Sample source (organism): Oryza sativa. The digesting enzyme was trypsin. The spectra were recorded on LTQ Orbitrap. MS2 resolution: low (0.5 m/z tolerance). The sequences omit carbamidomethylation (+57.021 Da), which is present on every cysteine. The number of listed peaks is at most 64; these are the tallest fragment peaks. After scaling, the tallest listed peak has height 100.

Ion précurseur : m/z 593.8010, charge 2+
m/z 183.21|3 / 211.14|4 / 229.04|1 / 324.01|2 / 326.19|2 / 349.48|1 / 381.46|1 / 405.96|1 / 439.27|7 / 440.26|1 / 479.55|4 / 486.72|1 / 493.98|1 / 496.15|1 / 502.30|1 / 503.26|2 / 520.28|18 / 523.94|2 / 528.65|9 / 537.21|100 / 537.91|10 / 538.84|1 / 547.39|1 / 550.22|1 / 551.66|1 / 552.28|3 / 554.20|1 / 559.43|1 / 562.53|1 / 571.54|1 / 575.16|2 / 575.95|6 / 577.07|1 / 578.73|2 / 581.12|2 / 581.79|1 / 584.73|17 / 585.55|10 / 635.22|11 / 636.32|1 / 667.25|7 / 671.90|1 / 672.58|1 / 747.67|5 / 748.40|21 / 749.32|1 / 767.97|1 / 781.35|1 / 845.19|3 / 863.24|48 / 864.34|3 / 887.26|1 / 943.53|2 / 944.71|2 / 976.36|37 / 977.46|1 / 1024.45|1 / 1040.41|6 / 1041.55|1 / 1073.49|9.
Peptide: LPLDLDNGSDK
How sure: high
Modified residues: none
Chemical formula: C50H83N13O20
Error: -0.2 ppm
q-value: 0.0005
Peak annotations: {"520.28": "y5", "635.22": "y6 +D", "748.40": "y7 +L", "863.24": "y8 +D", "976.36": "y9 +L", "1073.49": "y10 +P", "537.21": "y10 2+", "211.14": "b2 +LP", "324.01": "b3 +L", "439.27": "b4 +D", "552.28": "b5 +L", "667.25": "b6 +D", "1040.41": "b10", "845.19": "y8-H2O", "183.21": "a2", "528.65": "y10-H2O 2+ or y10-NH3 2+", "584.73": "prec-H2O 2+", "440.26": "b4 iso1", "636.32": "y6 iso1", "749.32": "y7 iso1", "864.34": "y8 iso1", "977.46": "y9 iso1", "1041.55": "b10 iso1"}